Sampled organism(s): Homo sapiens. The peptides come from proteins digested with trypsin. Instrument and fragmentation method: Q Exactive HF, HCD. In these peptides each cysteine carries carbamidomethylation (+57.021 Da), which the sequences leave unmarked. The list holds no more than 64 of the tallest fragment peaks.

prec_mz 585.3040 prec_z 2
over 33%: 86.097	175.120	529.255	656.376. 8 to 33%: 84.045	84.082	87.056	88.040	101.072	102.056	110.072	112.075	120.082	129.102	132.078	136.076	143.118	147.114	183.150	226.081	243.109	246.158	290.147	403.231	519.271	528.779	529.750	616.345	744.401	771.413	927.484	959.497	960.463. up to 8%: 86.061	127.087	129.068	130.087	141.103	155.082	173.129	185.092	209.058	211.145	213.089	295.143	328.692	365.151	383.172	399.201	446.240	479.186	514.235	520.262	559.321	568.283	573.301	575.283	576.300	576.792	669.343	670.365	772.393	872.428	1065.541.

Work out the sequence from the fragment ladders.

The precursor has m/z 585.3040 and charge 2+, which gives a neutral mass of 1168.593 Da.

Stepping through the y ions from the C-terminus, beginning from water plus a proton (19.018):
y1 175.120: +156.102 = R
y2 290.147: +115.027 = D
y3 403.231: +113.084 = L/I
y ion 559.321: +156.090 = tentatively R, or G + V, order unknown
y ion 656.376: +97.055 = P
y ion 771.413: +115.037 = D
y ion 927.484: +156.071 = tentatively G + V, order unknown
MH+ minus the last y ion: 242.12 = tentatively E + L/I, or N + Q, order unknown

Series: b; read from: N-terminus; start: a proton (1.007):
b2 243.109: +242.102 = tentatively N + Q, order unknown
b ion 399.201: +156.092 = tentatively R, or G + V, order unknown
b ion 514.235: +115.034 = D

These steps get as far as <242.102><156.092>DP<156.090>LDR, leaving the gaps open. Leu and Ile weigh the same, so both are written L.

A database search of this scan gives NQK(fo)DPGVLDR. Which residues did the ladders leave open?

The gap of 242.102 is NQ, calculated 242.102.
The gap of 156.092 is K(fo), calculated 156.090.
The gap of 156.090 is GV, calculated 156.090.
Total: 1168.584 Da calculated, 1168.593 Da from the precursor.

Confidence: 0.90
Assignments: 84.045: Q-NH3 immonium, 86.097: L/I immonium, 87.056: a1, 88.040: D immonium, 101.072: Q immonium, 175.120: y1, 226.081: b2-NH3, 243.109: b2, 290.147: y2, 328.692: y6^2, 399.201: b3, 403.231: y3, 514.235: b4, 519.271: y9-H2O^2, 559.321: y5, 576.300: p-H2O^2, 576.792: p-NH3^2, 656.376: y6, 771.413: y7, 927.484: y8